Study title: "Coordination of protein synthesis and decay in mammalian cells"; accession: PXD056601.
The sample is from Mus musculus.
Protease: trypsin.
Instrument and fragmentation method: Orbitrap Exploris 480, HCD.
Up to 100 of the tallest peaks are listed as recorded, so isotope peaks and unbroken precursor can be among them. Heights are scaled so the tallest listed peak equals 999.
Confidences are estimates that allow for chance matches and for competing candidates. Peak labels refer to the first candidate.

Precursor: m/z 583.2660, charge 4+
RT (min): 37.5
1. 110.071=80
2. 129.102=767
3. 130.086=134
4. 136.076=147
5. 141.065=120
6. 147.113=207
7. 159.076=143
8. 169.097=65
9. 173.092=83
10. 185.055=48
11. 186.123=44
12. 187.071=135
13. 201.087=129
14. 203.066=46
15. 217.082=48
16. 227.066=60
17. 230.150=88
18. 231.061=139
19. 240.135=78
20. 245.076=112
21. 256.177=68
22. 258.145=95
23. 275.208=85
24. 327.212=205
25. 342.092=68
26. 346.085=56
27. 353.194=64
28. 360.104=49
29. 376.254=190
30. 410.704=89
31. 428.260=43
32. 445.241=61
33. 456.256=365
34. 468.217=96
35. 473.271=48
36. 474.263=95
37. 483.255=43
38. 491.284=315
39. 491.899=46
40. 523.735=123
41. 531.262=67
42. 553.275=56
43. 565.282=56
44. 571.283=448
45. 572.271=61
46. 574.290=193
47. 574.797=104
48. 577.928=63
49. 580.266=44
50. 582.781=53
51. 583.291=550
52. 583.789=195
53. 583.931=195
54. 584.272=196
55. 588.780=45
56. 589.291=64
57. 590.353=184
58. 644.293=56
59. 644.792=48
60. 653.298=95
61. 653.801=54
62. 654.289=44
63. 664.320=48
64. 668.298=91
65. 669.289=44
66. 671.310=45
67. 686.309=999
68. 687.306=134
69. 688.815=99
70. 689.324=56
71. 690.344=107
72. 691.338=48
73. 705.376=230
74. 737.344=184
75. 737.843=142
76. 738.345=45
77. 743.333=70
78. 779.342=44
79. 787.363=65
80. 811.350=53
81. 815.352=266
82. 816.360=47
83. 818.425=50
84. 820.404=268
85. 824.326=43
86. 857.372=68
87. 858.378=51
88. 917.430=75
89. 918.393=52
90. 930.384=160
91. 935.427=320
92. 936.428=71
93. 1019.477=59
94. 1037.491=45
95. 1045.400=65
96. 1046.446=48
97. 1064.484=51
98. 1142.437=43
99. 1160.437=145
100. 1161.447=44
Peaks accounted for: 147.11 -> y1 +K | 474.26 -> y4 +QAQ | 589.29 -> y5 +D | 690.34 -> y6 +T | 818.43 -> y7 +K | 445.24 -> y8(2+) +A | 531.26 -> y10(2+) +GD | 588.78 -> y11(2+) +N(deam) | 653.30 -> y12(2+) +E | 688.82 -> y13(2+) +A | 737.34 -> y14(2+) +P | 491.90 -> y14(3+) | 187.07 -> b2 +AD | 743.33 -> b8 | 857.37 -> b9 +N | 129.10 -> y1-H2O | 130.09 -> y1-NH3 | 258.15 -> y2-NH3 | 456.26 -> y4-H2O | 571.28 -> y5-H2O | 572.27 -> y5-NH3 | 580.27 -> y11-NH3(2+) | 644.29 -> y12-H2O(2+) | 935.43 -> y18-H2O(2+) | 159.08 -> a2 | 644.79 -> y12-H2O(2+) M+1 | 653.80 -> y12(2+) M+1 | 737.84 -> y14(2+) M+1 | 738.35 -> y14(2+) M+2 | 858.38 -> b9 M+1
Suggested sequence: ADAGKDANNPAEN(deam)GDAKTDQAQK (confidence 0.98)
Modified residues: deamidation on N13 | Elemental formula: C92H148N30O41 | Bonds covered: 13 of 22 | Neutral mass: 2329.035 Da | Residues the ladder does not order: A1-D2, A3-N8, G14-D15, Q20-Q22